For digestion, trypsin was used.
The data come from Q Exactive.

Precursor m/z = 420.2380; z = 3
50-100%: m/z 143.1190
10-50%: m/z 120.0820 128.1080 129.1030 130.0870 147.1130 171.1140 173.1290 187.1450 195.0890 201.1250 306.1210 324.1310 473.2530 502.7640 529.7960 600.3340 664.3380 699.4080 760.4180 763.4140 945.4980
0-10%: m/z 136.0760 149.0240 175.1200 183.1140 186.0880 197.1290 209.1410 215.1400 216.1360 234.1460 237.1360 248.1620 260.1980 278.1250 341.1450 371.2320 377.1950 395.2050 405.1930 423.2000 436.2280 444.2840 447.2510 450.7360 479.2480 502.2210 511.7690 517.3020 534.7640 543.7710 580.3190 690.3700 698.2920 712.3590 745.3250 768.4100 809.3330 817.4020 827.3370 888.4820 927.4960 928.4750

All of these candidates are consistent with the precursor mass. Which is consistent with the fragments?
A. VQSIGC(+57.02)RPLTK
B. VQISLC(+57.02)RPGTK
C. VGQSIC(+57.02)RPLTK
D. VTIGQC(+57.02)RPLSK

VTIGQC(+57.02)RPLSK, listed as D.

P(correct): 99%
Fragment assignments: y1-H2O 129.1030, y1-NH3 130.0870, y1 147.1130, a2 173.1290, b2-H2O 183.1140, b2 201.1250, y2-H2O 216.1360, y2 234.1460, b4 371.2320, y7-NH3++ 436.2280, y4 444.2840, y8++ 473.2530, int(GQC(+57.02)R) 502.2210, y9++ 529.7960, y10++ 580.3190, y6 760.4180, y7 888.4820, y8-H2O 927.4960, y8-NH3 928.4750, y8 945.4980